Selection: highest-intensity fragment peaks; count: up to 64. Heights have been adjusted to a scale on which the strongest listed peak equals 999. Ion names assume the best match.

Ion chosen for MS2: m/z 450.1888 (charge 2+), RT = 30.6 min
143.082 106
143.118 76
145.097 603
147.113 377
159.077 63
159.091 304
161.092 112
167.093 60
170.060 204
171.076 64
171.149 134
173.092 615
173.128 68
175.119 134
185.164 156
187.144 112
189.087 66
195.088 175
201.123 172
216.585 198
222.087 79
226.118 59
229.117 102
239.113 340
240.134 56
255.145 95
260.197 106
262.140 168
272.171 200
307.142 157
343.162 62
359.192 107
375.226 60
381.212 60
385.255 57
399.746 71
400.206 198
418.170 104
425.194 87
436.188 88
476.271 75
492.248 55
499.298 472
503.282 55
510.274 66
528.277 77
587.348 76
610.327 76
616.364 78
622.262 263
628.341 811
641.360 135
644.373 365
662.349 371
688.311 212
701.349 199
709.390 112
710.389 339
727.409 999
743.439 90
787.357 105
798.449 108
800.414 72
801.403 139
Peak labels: y1 +K 147.113, y2 +C[Carbamidomethyl] 307.142, y3 +E 436.188, y4 +W 622.262, y3-H2O 418.170, immonium W 159.091
Ranked matches: {"GGYWEC[Carbamidomethyl]K": "good"}
PTMs: carbamidomethylation on C6; Calculated mass: 898.3643 Da; Mass error: -1.4 ppm; Intensity explained: 11%; Protein's organism: Bos taurus; Order taken from the database: G1-Y3
Probable co-eluting peptide: TAVENLPR/2 at m/z 450.25, with b2 173.092, y1 175.119, y2 272.171, y3 385.255, y4 499.298, y5 628.341, y6 727.409, y7 798.449

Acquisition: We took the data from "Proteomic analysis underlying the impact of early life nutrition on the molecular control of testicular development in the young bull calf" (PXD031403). Species: Bos taurus. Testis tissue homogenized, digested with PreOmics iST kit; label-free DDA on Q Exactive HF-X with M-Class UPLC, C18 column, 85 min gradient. Recorded for this sample: material: testes parenchyma. For digestion, trypsin was used. The fragmentation method was HCD.